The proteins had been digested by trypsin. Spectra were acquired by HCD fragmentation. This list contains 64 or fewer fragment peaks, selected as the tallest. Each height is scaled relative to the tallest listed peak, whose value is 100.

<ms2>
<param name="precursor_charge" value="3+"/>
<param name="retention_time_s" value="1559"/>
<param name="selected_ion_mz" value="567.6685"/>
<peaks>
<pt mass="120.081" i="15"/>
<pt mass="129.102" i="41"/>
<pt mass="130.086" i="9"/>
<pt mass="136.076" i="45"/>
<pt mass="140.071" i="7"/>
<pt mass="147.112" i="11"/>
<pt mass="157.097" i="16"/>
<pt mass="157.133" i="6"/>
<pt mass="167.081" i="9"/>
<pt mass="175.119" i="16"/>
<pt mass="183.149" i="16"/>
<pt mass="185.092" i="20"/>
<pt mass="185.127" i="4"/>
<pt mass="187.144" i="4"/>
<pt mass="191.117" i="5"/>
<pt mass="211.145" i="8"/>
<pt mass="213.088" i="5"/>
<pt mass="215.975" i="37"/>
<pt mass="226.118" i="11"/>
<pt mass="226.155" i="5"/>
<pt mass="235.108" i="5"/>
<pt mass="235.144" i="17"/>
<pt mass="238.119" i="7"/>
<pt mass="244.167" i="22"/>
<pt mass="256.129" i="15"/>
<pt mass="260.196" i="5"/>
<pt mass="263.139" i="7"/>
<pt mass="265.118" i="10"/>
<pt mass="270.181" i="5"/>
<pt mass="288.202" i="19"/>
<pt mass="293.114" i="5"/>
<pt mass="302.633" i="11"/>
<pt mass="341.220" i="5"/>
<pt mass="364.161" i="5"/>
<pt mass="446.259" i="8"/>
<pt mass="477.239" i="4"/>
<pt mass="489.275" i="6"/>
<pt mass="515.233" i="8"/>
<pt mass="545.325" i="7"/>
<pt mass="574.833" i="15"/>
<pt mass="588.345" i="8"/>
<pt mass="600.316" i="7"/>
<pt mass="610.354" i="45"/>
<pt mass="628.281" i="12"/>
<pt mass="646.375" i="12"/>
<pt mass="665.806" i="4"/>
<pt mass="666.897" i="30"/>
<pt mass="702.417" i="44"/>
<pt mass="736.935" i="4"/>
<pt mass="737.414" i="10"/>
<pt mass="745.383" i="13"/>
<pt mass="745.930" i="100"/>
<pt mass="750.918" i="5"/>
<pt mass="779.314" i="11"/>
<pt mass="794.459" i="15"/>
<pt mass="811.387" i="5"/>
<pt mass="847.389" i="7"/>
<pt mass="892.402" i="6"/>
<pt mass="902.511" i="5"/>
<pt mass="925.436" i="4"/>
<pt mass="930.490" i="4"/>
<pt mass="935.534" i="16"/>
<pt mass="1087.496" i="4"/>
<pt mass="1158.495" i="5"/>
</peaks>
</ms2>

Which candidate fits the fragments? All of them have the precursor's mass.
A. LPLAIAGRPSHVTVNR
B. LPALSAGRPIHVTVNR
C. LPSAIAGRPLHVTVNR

Candidate C, LPSAIAGRPLHVTVNR.

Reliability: 99%
Identified fragments:
| m/z | ion |
|---|---|
| 175.119 | y1 |
| 183.149 | a2 |
| 211.145 | b2 |
| 238.119 | int PSA-H2O |
| 256.129 | int PSA |
| 270.181 | a3 |
| 489.275 | y4 |
| 574.833 | y10++ |
| 588.345 | y5 |
| 610.354 | b7 |
| 666.897 | y12++ |
| 702.417 | y13++ |
| 736.935 | y14-H2O++ |
| 737.414 | y14-NH3++ |
| 745.930 | y14++ |
| 794.459 | y15++ |
| 935.534 | y8 |